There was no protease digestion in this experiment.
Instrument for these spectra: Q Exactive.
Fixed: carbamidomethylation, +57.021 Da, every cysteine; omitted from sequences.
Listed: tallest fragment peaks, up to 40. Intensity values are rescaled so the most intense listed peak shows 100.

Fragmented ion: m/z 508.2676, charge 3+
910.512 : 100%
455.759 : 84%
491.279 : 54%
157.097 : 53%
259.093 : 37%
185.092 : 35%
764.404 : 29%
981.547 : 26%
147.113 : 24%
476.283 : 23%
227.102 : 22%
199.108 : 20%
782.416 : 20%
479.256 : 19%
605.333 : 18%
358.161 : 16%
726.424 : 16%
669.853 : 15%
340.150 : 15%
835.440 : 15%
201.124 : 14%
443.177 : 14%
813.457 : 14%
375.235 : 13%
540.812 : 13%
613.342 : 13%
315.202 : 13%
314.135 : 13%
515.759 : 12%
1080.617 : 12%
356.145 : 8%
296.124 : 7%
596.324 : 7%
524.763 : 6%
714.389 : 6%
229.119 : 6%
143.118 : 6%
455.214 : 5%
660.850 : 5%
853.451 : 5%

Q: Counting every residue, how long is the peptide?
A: Residue count: 15.

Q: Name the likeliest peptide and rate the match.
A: {"SPEEVAPSPRASPAK": 0.99}

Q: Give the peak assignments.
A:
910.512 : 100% y9
455.759 : 84% y9²⁺
491.279 : 54% y10²⁺
157.097 : 53% a2
259.093 : 37% internal EE
185.092 : 35% b2
764.404 : 29% ?
981.547 : 26% y10
147.113 : 24% y1
476.283 : 23% ?
227.102 : 22% internal PE
199.108 : 20% internal PE-CO
782.416 : 20% ?
479.256 : 19% y14³⁺
605.333 : 18% y12²⁺
358.161 : 16% internal EEV
726.424 : 16% y7
669.853 : 15% y13²⁺
340.150 : 15% internal EEV-H2O
835.440 : 15% ?
201.124 : 14% y2-NH3
443.177 : 14% b4
813.457 : 14% y8
375.235 : 13% ?
540.812 : 13% y11²⁺
613.342 : 13% ?
315.202 : 13% y3
314.135 : 13% b3
515.759 : 12% ?
1080.617 : 12% y11
356.145 : 8% internal PEE
296.124 : 7% b3-H2O
596.324 : 7% y12-H2O²⁺
524.763 : 6% ?
714.389 : 6% ?
229.119 : 6% internal EV
143.118 : 6% ?
455.214 : 5% internal PEEV
660.850 : 5% y13-H2O²⁺
853.451 : 5% ?